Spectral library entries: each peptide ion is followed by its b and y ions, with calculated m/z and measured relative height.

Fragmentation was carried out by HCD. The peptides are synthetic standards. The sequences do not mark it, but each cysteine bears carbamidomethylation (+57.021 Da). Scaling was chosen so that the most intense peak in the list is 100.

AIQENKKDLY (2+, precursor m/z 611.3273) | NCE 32
1040.573 / 5 b9
1037.526 / 27 y8
927.489 / 100 b8
909.468 / 40 y7
812.462 / 9 b7
780.425 / 28 y6
684.367 / 37 b6
666.382 / 16 y5
575.809 / 38 y9^2
556.273 / 13 b5
538.287 / 27 y4
520.790 / 22 b9^2
519.267 / 46 y8^2
464.248 / 32 b8^2
410.192 / 4 y3
313.187 / 22 b3
295.165 / 26 y2
185.128 / 39 b2
182.081 / 26 y1

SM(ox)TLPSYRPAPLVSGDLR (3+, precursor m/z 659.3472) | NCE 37
1024.579 / 19 y10
927.526 / 1 y9
871.483 / 23 y16^2
856.489 / 7 y8
820.960 / 11 y15^2
764.418 / 86 y14^2
759.436 / 2 y7
715.891 / 4 y13^2
646.352 / 4 y6
547.283 / 5 y5
460.251 / 2 y4
336.122 / 24 b3
288.203 / 100 y2
235.075 / 34 b2
175.119 / 12 y1

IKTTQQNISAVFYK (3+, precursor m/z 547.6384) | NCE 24
1069.568 / 2 y9
941.509 / 8 y8
927.526 / 3 b8
827.466 / 11 y7
814.442 / 29 b7
764.412 / 10 y13^2
714.382 / 100 y6
700.399 / 7 b6
627.350 / 24 y5
599.317 / 1 y10^2
572.340 / 4 b5
556.313 / 11 y4
535.287 / 2 y9^2
507.783 / 3 b9^2
464.267 / 10 b8^2
457.245 / 12 y3
444.282 / 2 b4
414.237 / 2 y7^2
407.725 / 17 b7^2
357.695 / 2 y6^2
350.703 / 4 b6^2
310.176 / 7 y2
286.674 / 2 b5^2
242.186 / 7 b2
147.113 / 2 y1

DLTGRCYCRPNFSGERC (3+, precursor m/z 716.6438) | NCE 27
966.410 / 55 y8
907.391 / 80 b15^2
842.870 / 15 b14^2
803.321 / 40 y12^2
770.843 / 10 b12^2
755.314 / 25 y6
723.306 / 20 y11^2
703.319 / 15 b6
641.774 / 15 y10^2
608.246 / 20 y5
591.761 / 100 b9^2
561.759 / 10 y9^2
521.214 / 5 y4
483.709 / 20 y8^2
335.150 / 50 y2
330.166 / 10 b3
229.118 / 30 b2
179.048 / 70 y1